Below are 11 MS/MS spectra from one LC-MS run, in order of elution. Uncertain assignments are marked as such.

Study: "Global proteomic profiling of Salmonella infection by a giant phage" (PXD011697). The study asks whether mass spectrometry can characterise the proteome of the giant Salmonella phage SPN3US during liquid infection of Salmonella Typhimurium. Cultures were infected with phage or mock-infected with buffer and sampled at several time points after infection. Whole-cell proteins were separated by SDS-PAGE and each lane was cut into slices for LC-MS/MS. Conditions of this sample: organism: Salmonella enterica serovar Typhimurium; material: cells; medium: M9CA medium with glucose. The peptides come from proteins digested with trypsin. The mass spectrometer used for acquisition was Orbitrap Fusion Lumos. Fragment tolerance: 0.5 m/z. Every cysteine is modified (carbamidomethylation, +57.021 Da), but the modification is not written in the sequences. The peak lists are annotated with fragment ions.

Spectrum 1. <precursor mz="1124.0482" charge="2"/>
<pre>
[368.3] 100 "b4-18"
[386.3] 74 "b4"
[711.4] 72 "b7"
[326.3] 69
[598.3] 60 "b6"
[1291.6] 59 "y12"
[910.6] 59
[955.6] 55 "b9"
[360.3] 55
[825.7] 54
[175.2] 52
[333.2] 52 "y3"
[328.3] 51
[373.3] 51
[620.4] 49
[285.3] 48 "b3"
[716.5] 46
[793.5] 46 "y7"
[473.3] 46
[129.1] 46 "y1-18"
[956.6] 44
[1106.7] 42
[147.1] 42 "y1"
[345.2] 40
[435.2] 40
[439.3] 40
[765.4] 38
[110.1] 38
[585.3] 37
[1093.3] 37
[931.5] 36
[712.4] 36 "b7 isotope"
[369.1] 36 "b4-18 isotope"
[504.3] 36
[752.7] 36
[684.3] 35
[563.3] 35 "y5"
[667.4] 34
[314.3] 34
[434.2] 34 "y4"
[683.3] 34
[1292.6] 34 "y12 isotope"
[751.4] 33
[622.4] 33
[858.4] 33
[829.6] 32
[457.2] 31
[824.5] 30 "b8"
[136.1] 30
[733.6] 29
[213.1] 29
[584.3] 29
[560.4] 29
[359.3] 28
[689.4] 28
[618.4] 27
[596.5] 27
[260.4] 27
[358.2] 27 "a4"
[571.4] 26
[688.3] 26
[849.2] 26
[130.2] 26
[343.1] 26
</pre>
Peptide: KGVTPDIIMPTGNEETETGEK at M+1
ID confidence: 99%
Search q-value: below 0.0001

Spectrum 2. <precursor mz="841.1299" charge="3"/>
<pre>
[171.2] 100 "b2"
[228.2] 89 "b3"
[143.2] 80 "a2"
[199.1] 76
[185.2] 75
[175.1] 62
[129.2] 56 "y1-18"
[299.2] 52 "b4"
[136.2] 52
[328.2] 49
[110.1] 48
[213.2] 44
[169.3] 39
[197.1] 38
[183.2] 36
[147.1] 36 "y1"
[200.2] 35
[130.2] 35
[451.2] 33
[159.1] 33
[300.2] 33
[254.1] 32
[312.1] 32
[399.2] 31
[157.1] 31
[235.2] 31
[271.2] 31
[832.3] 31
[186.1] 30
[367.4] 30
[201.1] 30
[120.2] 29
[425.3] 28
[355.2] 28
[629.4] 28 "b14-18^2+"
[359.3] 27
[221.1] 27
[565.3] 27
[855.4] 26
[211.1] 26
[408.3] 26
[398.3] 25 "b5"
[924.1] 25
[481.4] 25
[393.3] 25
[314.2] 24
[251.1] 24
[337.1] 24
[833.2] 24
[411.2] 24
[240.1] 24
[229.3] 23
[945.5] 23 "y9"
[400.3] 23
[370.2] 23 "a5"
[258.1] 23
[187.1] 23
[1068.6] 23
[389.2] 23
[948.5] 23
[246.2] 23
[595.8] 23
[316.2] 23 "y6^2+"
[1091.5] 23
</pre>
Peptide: AVGAVNGPIAQAILGKDAKDQAGIDK at M+1
ID confidence: 70%

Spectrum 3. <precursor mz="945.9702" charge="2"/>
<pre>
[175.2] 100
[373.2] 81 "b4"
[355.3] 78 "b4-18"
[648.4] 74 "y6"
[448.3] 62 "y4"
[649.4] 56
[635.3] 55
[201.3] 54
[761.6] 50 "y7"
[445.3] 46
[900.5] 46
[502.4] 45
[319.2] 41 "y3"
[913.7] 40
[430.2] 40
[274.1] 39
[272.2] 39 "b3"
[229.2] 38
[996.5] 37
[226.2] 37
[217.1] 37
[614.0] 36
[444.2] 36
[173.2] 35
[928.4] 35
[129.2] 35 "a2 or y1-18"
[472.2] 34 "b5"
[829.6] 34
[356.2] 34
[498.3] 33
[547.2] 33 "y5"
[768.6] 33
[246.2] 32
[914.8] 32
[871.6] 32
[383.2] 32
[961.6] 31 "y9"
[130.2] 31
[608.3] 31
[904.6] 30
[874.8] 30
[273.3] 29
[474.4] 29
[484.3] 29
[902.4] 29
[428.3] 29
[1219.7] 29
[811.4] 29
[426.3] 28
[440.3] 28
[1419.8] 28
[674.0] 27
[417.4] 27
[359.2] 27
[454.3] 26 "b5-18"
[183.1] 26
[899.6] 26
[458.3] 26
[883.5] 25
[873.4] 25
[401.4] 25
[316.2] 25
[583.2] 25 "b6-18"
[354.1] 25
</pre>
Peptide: VGDTVEAEQSLITVEGDK at M+1
ID confidence: 98%
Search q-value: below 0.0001

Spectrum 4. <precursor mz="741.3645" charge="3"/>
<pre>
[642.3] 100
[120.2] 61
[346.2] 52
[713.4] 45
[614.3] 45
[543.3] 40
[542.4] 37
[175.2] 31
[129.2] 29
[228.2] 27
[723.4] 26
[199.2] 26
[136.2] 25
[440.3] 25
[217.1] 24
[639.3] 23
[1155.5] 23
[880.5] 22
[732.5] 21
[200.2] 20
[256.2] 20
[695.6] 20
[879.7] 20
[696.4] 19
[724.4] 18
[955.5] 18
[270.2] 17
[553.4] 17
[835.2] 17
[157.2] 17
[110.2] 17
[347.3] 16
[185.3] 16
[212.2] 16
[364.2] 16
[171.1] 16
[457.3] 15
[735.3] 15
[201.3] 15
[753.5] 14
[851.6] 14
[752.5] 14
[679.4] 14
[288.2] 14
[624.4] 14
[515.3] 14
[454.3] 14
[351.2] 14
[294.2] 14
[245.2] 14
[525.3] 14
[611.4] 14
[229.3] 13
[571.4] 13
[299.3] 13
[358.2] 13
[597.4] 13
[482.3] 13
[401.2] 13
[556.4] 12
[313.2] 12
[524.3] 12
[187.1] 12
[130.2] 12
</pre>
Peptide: no reliable match

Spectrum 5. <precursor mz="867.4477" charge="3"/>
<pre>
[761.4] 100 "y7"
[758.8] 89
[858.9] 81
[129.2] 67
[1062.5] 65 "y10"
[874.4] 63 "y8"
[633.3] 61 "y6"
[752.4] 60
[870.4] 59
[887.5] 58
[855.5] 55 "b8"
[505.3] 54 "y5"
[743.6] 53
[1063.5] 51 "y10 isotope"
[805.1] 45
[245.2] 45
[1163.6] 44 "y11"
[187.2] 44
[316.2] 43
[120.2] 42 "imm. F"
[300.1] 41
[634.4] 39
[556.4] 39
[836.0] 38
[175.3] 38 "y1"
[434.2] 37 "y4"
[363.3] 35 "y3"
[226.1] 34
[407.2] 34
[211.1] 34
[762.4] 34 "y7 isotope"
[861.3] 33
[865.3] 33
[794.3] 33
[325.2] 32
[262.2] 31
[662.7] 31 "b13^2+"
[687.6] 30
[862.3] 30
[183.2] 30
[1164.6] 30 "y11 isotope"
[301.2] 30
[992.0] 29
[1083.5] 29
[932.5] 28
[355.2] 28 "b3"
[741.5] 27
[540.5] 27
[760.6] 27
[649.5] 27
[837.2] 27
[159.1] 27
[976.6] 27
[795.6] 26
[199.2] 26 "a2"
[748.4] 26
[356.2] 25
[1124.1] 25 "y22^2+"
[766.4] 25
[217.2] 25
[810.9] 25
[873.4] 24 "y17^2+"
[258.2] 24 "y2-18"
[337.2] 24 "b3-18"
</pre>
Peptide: ED[Dehydrated]KPTSSKPGAPFITSTLQQAASTR
ID confidence: 20%
Could also be: EDKPT[Dehydrated]SSKPGAPFITSTLQQAASTR 20%; EDKPTS[Dehydrated]SKPGAPFITSTLQQAASTR 15%; EDKPTSS[Dehydrated]KPGAPFITSTLQQAASTR 15%
Same sequence; the site is what is uncertain.

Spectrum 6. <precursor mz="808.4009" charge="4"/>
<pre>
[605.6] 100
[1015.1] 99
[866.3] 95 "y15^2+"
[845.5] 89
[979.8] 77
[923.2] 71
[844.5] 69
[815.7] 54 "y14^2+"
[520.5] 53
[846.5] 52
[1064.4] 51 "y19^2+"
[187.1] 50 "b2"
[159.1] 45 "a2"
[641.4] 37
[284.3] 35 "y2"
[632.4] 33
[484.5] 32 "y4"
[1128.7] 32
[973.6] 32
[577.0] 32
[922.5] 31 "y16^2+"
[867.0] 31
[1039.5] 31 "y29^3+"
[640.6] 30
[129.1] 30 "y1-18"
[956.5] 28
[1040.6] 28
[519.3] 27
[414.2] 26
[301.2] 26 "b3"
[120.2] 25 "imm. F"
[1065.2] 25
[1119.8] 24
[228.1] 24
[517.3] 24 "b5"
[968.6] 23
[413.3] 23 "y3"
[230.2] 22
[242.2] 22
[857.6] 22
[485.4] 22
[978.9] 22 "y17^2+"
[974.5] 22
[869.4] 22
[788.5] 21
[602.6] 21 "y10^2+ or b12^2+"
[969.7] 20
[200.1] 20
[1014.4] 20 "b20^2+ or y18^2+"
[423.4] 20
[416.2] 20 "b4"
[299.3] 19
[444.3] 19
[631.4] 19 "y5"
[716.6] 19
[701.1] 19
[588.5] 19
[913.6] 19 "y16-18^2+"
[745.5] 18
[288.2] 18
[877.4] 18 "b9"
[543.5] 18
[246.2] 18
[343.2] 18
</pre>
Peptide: DANDTGSTDVQVALLTAQINHLQGHFAEHK
ID confidence: 80%
Could also be: GENDSGSTEVQVALLTAQINHLQGHFAEHK 10%
The evidence is split between these peptides.

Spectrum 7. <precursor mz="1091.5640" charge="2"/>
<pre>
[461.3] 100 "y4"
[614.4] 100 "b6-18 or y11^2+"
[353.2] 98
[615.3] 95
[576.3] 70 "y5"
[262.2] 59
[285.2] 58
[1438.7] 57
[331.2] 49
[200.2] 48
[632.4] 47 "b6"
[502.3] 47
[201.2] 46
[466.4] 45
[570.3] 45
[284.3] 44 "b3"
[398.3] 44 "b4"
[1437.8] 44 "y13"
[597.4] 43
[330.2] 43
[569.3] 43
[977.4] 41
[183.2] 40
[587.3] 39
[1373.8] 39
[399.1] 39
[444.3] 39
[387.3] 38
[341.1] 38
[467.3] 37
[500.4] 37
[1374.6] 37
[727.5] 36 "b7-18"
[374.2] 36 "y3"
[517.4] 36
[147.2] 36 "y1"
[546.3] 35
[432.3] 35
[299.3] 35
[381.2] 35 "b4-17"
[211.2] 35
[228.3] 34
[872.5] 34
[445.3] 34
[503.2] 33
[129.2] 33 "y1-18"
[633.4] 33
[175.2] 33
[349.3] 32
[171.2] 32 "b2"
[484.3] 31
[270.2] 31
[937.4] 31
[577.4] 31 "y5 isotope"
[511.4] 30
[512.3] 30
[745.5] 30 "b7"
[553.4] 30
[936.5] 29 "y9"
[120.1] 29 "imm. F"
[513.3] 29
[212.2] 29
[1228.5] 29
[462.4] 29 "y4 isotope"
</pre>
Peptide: IGLNFSLPLYQGGM[Oxidation]VN[Deamidated]SQVK
ID confidence: 75%
Could also be: IGLNFSLPLYQGGM[Oxidation]VNSQ[Deamidated]VK 20%
Same sequence; the site is what is uncertain.

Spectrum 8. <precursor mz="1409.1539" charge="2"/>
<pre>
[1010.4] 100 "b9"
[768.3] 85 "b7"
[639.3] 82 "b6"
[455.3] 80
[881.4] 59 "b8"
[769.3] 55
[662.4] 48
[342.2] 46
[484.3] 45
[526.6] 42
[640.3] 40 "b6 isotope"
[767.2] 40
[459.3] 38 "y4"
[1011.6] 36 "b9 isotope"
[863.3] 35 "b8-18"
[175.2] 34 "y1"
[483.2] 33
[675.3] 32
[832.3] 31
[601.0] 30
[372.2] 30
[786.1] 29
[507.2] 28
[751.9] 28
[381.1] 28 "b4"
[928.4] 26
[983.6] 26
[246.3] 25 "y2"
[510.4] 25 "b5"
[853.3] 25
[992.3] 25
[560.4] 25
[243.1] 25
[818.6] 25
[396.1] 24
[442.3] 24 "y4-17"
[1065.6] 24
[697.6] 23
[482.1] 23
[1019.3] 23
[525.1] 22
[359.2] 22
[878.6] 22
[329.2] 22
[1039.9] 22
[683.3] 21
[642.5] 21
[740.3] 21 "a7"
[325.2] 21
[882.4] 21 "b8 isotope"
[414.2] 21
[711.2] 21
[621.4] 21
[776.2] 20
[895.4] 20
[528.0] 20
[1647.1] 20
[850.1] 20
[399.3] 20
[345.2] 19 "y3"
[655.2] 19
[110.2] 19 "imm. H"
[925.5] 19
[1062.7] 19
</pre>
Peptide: SGVHEEELEPEFLELLDEM[Oxidation]DNVAR at M+1
ID confidence: 90%
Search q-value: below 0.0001

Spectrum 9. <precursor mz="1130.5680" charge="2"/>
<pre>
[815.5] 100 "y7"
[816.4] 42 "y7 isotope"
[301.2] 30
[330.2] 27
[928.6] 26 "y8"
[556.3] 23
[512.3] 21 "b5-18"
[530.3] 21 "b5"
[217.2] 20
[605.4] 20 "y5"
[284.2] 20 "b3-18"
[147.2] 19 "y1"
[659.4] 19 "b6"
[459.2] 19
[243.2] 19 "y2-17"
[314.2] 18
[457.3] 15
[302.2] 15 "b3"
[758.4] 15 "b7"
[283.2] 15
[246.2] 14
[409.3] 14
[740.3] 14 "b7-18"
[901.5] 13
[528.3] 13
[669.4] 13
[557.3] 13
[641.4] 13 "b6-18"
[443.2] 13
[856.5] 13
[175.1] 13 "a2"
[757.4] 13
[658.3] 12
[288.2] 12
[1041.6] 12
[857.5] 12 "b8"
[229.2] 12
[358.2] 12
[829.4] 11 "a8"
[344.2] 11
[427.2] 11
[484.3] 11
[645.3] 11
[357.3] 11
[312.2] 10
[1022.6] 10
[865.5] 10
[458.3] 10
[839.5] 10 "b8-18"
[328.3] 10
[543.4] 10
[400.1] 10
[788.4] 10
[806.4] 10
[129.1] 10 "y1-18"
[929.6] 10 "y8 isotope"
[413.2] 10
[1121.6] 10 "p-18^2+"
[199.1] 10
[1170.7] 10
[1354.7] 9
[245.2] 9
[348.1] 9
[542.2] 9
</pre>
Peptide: N[Deamidated]SVIDEVVVCDTIPLTDEIK
ID confidence: 80%

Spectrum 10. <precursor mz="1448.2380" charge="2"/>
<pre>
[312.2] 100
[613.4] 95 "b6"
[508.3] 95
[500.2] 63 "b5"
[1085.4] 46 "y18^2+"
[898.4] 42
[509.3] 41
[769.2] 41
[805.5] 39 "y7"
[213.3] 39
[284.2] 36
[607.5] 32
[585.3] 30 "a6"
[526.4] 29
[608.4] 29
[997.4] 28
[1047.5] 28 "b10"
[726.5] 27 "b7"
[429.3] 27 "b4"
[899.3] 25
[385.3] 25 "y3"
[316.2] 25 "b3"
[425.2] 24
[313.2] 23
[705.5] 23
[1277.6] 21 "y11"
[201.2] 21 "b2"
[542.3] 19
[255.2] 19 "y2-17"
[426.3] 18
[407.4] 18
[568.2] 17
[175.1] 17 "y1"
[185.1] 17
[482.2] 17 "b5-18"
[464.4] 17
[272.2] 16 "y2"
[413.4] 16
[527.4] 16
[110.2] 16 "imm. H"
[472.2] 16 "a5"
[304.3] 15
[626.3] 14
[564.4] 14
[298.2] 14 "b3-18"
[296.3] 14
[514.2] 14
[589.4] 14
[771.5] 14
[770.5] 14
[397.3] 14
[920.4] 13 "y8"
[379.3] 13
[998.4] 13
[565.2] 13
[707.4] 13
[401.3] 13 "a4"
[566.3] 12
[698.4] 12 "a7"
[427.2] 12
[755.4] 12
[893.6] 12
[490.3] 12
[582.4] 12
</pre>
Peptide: AEDIALLPSHPQW[Dioxidation]QPIFDTYGVLPR
ID confidence: 85%
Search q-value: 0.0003

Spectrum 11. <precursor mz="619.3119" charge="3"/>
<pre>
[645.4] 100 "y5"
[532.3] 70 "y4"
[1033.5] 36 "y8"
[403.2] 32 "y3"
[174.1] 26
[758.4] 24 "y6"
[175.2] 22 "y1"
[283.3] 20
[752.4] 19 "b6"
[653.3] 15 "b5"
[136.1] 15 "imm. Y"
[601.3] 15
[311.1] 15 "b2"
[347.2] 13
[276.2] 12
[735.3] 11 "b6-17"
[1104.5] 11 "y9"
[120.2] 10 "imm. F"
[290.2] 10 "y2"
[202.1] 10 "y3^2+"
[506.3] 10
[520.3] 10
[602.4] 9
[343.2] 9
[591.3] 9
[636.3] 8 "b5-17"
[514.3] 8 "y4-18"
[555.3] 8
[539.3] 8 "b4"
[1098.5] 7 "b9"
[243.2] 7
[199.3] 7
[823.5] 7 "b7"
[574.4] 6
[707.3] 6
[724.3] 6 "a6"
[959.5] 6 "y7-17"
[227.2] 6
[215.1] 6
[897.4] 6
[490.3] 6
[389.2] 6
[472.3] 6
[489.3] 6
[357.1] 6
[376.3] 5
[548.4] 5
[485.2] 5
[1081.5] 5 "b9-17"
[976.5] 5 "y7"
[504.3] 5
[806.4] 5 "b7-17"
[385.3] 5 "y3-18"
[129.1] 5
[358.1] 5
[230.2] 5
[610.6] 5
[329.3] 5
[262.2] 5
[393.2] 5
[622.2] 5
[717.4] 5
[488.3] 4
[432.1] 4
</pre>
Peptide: YFLDNVAGW[Dioxidation]ILELDR
ID confidence: 90%
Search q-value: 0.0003